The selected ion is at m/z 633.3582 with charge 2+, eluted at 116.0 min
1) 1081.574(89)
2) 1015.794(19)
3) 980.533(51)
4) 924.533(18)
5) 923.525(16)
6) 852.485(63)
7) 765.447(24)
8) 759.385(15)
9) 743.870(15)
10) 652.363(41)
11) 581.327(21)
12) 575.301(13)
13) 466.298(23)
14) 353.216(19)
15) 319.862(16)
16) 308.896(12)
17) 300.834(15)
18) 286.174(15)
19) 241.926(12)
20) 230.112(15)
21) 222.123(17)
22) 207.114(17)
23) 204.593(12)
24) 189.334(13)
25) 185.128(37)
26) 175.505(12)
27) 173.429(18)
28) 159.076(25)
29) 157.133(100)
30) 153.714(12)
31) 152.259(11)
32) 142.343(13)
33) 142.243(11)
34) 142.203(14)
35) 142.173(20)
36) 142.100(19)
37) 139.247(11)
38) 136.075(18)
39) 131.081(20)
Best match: AITGASLADIMAK[+4.0251]
Probability correct: 99%
Not ruled out: none in contention
PTMs: a SILAC label on K13
Mass error: +1.6 ppm
Explained intensity: 63%
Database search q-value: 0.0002
Stretches of unproven order: A1-I2, M11-K13
Peak annotations:
mz,ion
131.081,TG-CO internal
157.133,a2
159.076,TG internal
185.128,b2
230.112,TGA internal
286.174,b3
353.216,y3
466.298,y4
581.327,y5
652.363,y6
765.447,y7
852.485,y8
923.525,y9
924.533,y9 iso1
980.533,y10
1081.574,y11

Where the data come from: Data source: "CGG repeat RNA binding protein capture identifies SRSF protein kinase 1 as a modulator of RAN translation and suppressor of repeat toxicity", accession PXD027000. The sample was prepared from Homo sapiens. Sample conditions: strain: HEK293T; material: cells; extract: FLAG pull-down of PP7-tagged RNA. Proteolysis was carried out with trypsin. The mass spectrometer used was Orbitrap Fusion, with HCD as the fragmentation method.